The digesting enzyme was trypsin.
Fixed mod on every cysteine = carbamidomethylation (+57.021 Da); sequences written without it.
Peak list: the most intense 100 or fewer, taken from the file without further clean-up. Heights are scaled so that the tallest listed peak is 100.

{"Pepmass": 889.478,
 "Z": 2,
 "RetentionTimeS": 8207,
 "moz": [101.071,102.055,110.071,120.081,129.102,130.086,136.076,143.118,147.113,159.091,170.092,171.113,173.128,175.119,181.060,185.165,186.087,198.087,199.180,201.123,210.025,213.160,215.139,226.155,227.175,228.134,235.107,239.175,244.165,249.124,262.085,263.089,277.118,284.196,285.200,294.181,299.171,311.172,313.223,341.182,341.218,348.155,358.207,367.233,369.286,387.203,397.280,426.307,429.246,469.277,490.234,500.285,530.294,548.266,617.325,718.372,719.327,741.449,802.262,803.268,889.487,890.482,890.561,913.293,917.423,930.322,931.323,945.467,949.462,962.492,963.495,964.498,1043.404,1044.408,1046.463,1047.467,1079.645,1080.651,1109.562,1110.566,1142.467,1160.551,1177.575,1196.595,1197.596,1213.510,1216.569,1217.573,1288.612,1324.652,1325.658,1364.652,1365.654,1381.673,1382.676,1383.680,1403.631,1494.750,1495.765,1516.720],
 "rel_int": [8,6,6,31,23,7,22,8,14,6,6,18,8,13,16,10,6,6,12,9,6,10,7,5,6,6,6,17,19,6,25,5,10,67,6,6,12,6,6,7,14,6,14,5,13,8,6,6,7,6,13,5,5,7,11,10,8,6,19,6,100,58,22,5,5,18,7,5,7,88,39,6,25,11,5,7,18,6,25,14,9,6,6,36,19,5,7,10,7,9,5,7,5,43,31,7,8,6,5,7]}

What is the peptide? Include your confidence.
IGIIGQSFPFTSTANPK, almost certain, 99%

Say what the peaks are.
y1 at 147.113; y2 at 244.165; y3 at 358.207; y4 at 429.246; y5 at 530.294; y6 at 617.325; y7 at 718.372; y9 at 962.492; y10 at 1109.562; y11 at 1196.595; y12 at 1324.652; y13 at 1381.673; y14 at 1494.750; b2 at 171.113; b3 at 284.196; b4 at 397.280; y1-H2O at 129.102; y1-NH3 at 130.086; y2-H2O at 226.155; y3-NH3 at 341.182; y9-NH3 at 945.467; y13-NH3 at 1364.652; a2 at 143.118; a4 at 369.286; int GQ at 186.087; int II-CO at 199.180; int II at 227.175; int SF at 235.107; int FT at 249.124; int IGQ at 299.171; int GIIG at 341.218; immonium Q at 101.071; immonium F at 120.081; b3 isotope at 285.200; y9 isotope at 963.495; y9 2nd isotope at 964.498; y10 isotope at 1110.566; y11 isotope at 1197.596; y12 isotope at 1325.658; y13-NH3 isotope at 1365.654; y13 isotope at 1382.676; y13 2nd isotope at 1383.680; y14 isotope at 1495.765